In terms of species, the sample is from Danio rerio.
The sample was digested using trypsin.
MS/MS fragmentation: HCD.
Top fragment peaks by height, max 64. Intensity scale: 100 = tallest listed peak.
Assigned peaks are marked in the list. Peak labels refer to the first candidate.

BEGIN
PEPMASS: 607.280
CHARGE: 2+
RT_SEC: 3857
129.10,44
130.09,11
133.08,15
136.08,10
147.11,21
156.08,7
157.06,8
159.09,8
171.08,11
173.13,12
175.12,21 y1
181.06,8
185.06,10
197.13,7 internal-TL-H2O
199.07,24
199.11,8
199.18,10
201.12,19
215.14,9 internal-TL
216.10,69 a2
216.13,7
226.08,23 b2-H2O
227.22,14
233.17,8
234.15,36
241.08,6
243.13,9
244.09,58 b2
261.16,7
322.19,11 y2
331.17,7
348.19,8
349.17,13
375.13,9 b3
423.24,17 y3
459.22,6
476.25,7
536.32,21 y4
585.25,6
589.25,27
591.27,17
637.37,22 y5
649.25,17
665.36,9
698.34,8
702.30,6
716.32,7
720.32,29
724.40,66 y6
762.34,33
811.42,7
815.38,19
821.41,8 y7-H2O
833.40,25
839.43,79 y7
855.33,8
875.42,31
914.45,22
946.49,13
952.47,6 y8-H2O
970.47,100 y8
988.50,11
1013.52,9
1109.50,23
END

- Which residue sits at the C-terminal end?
  R (arginine).

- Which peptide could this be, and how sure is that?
  NEMDSTLTFR
Match confidence: very high

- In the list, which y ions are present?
  y1, y2, y3, y4, y5, y6, y7 and y8.